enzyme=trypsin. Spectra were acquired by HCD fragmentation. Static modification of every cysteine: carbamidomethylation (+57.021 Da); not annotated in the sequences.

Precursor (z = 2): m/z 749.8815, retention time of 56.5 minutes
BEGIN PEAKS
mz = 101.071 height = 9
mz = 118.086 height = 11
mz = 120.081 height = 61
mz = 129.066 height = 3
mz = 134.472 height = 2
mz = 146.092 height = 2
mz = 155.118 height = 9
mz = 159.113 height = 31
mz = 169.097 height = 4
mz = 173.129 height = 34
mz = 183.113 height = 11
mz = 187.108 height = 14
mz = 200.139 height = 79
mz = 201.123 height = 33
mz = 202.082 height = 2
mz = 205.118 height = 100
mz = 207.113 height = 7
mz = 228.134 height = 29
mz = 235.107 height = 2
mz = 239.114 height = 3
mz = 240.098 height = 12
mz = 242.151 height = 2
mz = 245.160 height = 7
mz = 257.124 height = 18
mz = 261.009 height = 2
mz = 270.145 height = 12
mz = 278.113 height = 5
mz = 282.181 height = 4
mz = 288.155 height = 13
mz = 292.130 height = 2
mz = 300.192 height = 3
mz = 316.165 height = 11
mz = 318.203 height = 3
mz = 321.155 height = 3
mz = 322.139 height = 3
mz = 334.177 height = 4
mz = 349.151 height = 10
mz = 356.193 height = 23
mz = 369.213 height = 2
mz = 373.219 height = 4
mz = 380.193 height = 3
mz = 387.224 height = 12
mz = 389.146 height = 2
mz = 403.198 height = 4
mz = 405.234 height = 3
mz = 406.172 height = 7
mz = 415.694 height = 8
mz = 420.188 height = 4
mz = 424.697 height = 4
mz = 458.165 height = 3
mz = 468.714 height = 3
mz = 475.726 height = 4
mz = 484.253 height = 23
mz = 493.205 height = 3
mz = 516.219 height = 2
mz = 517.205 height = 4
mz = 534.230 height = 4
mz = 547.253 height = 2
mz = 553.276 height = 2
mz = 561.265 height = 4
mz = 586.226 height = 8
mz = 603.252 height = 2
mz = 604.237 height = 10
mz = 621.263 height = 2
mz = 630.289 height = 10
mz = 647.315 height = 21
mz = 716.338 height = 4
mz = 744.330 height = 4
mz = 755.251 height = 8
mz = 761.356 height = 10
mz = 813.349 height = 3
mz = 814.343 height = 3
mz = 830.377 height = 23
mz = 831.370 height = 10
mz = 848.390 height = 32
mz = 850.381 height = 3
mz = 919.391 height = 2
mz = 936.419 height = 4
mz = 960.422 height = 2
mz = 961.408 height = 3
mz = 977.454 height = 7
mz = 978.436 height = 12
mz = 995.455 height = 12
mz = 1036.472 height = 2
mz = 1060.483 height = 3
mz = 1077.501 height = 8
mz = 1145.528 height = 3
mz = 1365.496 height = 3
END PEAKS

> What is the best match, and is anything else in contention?
NIQQYNSFVSLSV, 0.99

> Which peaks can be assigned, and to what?
101.071 = Imm-Q, 118.086 = y1+, 120.081 = Imm-F, 173.129 = SL-CO internal, 183.113 = SL-H2O internal, 187.108 = y2-H2O+, 200.139 = a2+, 201.123 = SL internal, 202.082 = NS internal, 205.118 = y2+, 207.113 = SF-CO internal, 228.134 = b2+, 235.107 = SF internal, 242.151 = IQ internal, 257.124 = QQ internal, 270.145 = SLS-H2O internal, 278.113 = YN internal, 288.155 = SLS internal, 292.130 = QY internal, 300.192 = y3-H2O+, 316.165 = SFV-H2O internal, 318.203 = y3+, 334.177 = SFV internal, 349.151 = NSF internal, 356.193 = b3+, 387.224 = y4-H2O+, 405.234 = y4+, 406.172 = QYN internal, 420.188 = QQY internal, 484.253 = b4+, 493.205 = QYNS internal, 534.230 = QQYN internal, 630.289 = b5-NH3+, 647.315 = b5+, 744.330 = b6-NH3+, 761.356 = b6+, 830.377 = b7-H2O+, 831.370 = b7-NH3+, 848.390 = b7+, 977.454 = b8-H2O+, 978.436 = b8-NH3+, 995.455 = b8+, 1077.501 = b9-NH3+

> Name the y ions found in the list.
y1, y2, y3 and y4.

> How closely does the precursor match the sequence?
m/z (calc) = 749.8805; error = +1.4 ppm.

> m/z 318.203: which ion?
m/z 318.203 is labelled y3+, which refers to the last 3 residues (LSV), charge 1+.